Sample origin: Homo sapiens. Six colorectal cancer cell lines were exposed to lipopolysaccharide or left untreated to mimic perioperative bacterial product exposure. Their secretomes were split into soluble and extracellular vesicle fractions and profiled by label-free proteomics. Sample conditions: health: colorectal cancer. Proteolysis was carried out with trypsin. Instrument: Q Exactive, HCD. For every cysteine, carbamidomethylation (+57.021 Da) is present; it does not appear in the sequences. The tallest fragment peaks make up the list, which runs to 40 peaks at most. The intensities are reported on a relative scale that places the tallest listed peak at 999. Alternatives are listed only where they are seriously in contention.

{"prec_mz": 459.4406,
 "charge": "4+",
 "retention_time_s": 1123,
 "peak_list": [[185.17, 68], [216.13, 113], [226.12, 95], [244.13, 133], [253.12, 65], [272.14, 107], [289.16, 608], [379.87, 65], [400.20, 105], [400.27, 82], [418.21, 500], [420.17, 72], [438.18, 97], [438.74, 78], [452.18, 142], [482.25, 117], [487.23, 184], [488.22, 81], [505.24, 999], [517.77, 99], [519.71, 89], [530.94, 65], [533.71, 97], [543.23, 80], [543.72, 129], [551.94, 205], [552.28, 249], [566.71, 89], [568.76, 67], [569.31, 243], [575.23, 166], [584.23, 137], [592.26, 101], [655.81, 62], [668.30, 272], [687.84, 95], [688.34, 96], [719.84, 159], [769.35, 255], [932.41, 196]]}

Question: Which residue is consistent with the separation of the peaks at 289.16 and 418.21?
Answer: They sit 129.05 apart, and that matches glutamate (E) (residue mass 129.04).

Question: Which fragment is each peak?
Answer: [(289.16, "y2"), (418.21, "y3"), (505.24, "y4"), (253.12, "y4^2+"), (668.30, "y5"), (769.35, "y6"), (932.41, "y7"), (592.26, "y10^2+"), (244.13, "b2"), (452.18, "b8^2+"), (533.71, "b9^2+"), (584.23, "b10^2+"), (272.14, "y2-NH3"), (400.20, "y3-H2O"), (487.23, "y4-H2O"), (488.22, "y4-NH3"), (226.12, "b2-H2O"), (575.23, "b10-H2O^2+"), (216.13, "a2")]

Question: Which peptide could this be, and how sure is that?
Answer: DKM(ox)M(ox)NGGHYTYSENR, probability 99%

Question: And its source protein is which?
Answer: Parkinson disease protein 7 (PARK7, Q99497), residues 131 to 145.

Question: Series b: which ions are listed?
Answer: b2, b8, b9 and b10.

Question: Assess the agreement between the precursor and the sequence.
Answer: theoretical_mz=459.4425; error=-4.2 ppm.